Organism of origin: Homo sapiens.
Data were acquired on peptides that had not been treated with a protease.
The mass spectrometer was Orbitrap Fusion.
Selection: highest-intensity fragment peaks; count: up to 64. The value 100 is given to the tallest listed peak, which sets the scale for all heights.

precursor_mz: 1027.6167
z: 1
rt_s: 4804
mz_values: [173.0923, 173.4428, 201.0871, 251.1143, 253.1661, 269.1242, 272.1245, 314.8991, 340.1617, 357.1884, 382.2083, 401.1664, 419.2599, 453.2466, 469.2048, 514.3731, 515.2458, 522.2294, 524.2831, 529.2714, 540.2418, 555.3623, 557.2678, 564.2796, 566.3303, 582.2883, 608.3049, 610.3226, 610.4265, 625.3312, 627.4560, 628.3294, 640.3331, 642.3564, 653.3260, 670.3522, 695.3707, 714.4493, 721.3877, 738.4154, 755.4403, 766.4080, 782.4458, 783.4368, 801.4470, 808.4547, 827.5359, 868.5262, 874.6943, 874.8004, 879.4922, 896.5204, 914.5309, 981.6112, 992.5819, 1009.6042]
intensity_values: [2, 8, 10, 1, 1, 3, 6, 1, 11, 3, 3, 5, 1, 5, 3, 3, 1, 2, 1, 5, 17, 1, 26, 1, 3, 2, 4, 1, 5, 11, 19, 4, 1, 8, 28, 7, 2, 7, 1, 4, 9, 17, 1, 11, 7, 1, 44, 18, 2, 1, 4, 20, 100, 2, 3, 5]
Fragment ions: a2 (173.0923), b2 (201.0871), b3 (272.1245), internal-AER (357.1884), b4 (401.1664), a5 (529.2714), b5-17 (540.2418), b5 (557.2678), y5-17 (610.4265), y5 (627.4560), a6 (642.3564), b6-17 (653.3260), b6 (670.3522), a7 (755.4403), b7-17 (766.4080), b7 (783.4368), y7 (827.5359), a8 (868.5262), b8-17 (879.4922), b8 (896.5204), p-18 (1009.6042)
Assignment: AEAERLLLI
Probability correct: 0.99
Other contenders: none close
Calculated monoisotopic mass: 1026.6073 Da
Precursor mass error: +2.0 ppm
Observed mass: 1026.609 Da
Residues the ladder does not order: A1-E2